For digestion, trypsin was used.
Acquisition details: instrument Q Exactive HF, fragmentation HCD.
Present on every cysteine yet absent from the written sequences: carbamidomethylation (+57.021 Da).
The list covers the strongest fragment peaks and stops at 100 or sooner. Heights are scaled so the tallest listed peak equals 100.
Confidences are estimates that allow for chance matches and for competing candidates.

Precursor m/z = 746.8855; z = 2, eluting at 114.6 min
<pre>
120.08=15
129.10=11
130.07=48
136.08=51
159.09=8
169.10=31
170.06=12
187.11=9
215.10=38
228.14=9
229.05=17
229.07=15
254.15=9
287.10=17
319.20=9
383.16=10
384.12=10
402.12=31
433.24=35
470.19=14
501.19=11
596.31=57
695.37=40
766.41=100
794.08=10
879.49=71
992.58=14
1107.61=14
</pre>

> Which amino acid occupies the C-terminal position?
Lysine, K.

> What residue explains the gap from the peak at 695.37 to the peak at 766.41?
It works out to 71.04, which fits alanine (A) (residue mass 71.04).

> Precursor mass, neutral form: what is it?
Computed: 1491.756 Da. Method: (m/z − 1.00728) × 2.

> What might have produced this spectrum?
VDGNDLLAVYNATK
Confidence: confident, 99%
Could also be: none

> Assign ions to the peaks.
[(129.10, "y1-H2O"), (136.08, "Y immonium"), (187.11, "a2"), (215.10, "b2"), (287.10, "internal DGN"), (319.20, "y3"), (402.12, "internal DGND"), (433.24, "y4"), (501.19, "b5"), (596.31, "y5"), (695.37, "y6"), (766.41, "y7"), (879.49, "y8"), (992.58, "y9"), (1107.61, "y10")]

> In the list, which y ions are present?
y3, y4, y5, y6, y7, y8, y9 and y10.

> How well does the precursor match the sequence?
The m/z calculates to 746.8857, so the error is -0.3 ppm.

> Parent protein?
2-oxoisovalerate dehydrogenase subunit alpha, mitochondrial (bckd-1A, O45924), residues 282 to 295.